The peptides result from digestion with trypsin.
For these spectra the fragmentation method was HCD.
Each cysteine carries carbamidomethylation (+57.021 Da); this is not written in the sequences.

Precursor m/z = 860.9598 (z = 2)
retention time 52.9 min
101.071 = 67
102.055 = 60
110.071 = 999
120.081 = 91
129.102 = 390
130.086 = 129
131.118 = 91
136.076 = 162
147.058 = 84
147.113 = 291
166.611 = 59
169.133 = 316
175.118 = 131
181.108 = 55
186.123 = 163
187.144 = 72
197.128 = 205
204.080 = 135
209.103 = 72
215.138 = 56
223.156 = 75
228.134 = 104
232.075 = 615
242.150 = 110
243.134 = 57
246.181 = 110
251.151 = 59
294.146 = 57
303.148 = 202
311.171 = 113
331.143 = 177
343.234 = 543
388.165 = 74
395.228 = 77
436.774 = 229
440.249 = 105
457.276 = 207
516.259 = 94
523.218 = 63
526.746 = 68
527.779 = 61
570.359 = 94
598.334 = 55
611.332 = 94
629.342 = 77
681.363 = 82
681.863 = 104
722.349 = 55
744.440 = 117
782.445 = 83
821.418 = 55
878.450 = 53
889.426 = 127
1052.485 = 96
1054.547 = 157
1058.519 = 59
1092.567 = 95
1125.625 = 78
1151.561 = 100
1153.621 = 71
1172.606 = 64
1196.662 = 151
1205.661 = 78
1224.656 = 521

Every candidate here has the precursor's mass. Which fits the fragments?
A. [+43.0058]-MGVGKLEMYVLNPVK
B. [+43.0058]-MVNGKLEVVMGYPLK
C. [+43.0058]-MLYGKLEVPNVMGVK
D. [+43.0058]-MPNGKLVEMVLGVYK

A - [+43.0058]-MGVGKLEMYVLNPVK. Per candidate, the matched b and y ions number 16 for A, 2 for B, 3 for C and 1 for D.

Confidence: 99%
Peak assignments: {"102.055": "immonium E", "129.102": "y1-18", "130.086": "y1-17", "136.076": "immonium Y", "147.058": "a1", "147.113": "y1", "169.133": "internal PV-28", "186.123": "internal GK", "197.128": "internal PV", "204.080": "a2", "215.138": "internal LE-28", "228.134": "internal LN", "232.075": "b2", "243.134": "internal LE", "246.181": "y2", "303.148": "a3", "311.171": "internal NPV", "331.143": "b3", "343.234": "y3", "388.165": "b4", "440.249": "y4-17", "457.276": "y4", "516.259": "b5", "523.218": "internal EMYV", "526.746": "b9^2", "570.359": "y5", "611.332": "b6-18", "629.342": "b6", "889.426": "b8", "1052.485": "b9", "1092.567": "y9", "1151.561": "b10", "1205.661": "y10"}